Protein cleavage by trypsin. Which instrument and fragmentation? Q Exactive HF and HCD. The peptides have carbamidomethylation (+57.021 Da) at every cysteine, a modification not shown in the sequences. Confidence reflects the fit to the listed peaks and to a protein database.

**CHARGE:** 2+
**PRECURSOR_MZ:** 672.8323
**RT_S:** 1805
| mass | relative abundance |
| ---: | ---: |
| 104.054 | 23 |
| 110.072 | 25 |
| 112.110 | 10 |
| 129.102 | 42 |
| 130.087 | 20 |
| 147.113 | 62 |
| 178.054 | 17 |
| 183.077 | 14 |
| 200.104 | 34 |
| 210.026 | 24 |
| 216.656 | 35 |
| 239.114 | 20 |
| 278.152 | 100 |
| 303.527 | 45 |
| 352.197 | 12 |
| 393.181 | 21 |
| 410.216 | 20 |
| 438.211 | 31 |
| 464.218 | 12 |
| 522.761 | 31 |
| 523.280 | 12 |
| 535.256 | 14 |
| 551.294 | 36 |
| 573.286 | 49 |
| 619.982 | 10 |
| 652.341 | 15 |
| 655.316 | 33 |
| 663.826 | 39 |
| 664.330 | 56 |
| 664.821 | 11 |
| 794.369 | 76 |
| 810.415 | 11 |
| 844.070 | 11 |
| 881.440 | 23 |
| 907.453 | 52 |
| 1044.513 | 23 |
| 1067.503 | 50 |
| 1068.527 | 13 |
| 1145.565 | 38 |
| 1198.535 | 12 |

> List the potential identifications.
1) AQTHLTSAAADMK	99%

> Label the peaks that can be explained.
{"147.113": "y1+", "278.152": "y2+", "393.181": "y3+", "464.218": "y4+", "535.256": "y5+", "794.369": "y8+", "907.453": "y9+", "1044.513": "y10+", "522.761": "y10++", "1145.565": "y11+", "573.286": "y11++", "200.104": "b2+", "438.211": "b4+", "551.294": "b5+", "652.341": "b6+", "810.415": "b8+", "881.440": "b9+", "1067.503": "b11+", "129.102": "y1-H2O+", "130.087": "y1-NH3+", "183.077": "b2-NH3+", "410.216": "a4+", "663.826": "p-H2O++", "239.114": "internal-TH", "352.197": "internal-THL", "104.054": "imm(M)", "110.072": "imm(H)", "664.330": "p-H2O++ isotope"}

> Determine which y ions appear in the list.
y1, y2, y3, y4, y5, y8, y9, y10 and y11.

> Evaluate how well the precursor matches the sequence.
The deviation from the calculated m/z of 672.8325 is -0.2 ppm.

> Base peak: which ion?
For m/z 278.152, the assignment is y2+: the last 2 residues (MK), charge 1+.

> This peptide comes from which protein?
Sugar ABC transporter substrate-binding protein (chvE, A0ABT6TLF7, Cohnella hashimotonis), residues 233 to 245.